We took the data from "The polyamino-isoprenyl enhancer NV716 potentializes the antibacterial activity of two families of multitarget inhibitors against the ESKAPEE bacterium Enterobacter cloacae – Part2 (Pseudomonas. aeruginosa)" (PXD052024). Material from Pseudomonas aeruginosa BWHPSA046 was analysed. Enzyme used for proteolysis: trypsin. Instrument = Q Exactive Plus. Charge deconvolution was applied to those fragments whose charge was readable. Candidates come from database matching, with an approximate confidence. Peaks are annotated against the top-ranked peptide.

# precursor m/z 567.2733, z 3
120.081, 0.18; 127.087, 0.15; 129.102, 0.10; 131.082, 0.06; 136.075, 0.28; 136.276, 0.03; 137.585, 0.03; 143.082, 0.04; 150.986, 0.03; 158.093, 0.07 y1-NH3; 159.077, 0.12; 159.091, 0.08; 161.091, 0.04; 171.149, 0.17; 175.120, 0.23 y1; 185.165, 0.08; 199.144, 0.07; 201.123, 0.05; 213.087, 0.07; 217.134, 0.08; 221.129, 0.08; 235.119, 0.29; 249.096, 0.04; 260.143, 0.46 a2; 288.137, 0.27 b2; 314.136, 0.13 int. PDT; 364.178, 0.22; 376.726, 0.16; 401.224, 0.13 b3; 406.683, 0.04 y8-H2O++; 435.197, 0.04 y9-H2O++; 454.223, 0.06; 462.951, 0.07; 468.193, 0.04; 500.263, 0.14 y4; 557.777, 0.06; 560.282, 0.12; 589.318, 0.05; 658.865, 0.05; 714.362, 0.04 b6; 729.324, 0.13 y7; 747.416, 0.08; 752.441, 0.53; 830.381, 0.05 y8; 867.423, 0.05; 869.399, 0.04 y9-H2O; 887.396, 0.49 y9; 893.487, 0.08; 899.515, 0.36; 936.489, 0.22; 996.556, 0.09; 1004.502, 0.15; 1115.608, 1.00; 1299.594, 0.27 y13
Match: [+43.0058]-MLLPDTVGTGGDSHTR
Confidence: likely, 80%
Precursor neutral mass: 1698.798 Da